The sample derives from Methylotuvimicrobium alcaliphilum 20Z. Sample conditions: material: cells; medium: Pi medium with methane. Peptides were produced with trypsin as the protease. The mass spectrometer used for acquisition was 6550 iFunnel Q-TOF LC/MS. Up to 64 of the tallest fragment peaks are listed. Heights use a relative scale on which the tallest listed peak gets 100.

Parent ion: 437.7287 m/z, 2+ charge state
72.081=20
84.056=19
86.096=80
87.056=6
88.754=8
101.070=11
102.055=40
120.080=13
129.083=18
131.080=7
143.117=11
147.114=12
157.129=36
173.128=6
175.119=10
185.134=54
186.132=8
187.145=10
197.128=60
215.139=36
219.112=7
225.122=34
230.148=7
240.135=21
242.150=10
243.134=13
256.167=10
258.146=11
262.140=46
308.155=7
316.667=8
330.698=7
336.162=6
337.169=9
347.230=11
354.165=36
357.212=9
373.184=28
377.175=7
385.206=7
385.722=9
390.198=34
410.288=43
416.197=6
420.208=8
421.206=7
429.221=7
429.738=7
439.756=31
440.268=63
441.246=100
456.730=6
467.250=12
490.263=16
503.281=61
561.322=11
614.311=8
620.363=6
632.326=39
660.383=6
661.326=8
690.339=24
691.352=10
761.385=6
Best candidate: EIELQDK, 99%
Mods: none | Error: -1.7 ppm | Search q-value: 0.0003 | Precursor neutral mass: 873.443 Da | Order taken from the database: E1-I2
Ions assigned:
72.081=20 [unknown]
84.056=19 [unknown]
86.096=80 [imm(L/I)]
87.056=6 [unknown]
88.754=8 [unknown]
101.070=11 [imm(Q)]
102.055=40 [a1]
120.080=13 [unknown]
129.083=18 [unknown]
131.080=7 [unknown]
143.117=11 [unknown]
147.114=12 [y1]
157.129=36 [unknown]
173.128=6 [unknown]
175.119=10 [unknown]
185.134=54 [unknown]
186.132=8 [unknown]
187.145=10 [unknown]
197.128=60 [unknown]
215.139=36 [a2]
219.112=7 [unknown]
225.122=34 [b2-H2O]
230.148=7 [unknown]
240.135=21 [unknown]
242.150=10 [unknown]
243.134=13 [b2]
256.167=10 [unknown]
258.146=11 [unknown]
262.140=46 [y2]
308.155=7 [y5-NH3^2]
316.667=8 [y5^2]
330.698=7 [unknown]
336.162=6 [unknown]
337.169=9 [unknown]
347.230=11 [unknown]
354.165=36 [b3-H2O]
357.212=9 [unknown]
373.184=28 [unknown]
377.175=7 [unknown]
385.206=7 [unknown]
385.722=9 [unknown]
390.198=34 [y3]
410.288=43 [unknown]
416.197=6 [unknown]
420.208=8 [unknown]
421.206=7 [unknown]
429.221=7 [parent-NH3^2]
429.738=7 [unknown]
439.756=31 [unknown]
440.268=63 [unknown]
441.246=100 [unknown]
456.730=6 [unknown]
467.250=12 [b4-H2O]
490.263=16 [unknown]
503.281=61 [y4]
561.322=11 [unknown]
614.311=8 [y5-H2O]
620.363=6 [unknown]
632.326=39 [y5]
660.383=6 [unknown]
661.326=8 [unknown]
690.339=24 [unknown]
691.352=10 [unknown]
761.385=6 [unknown]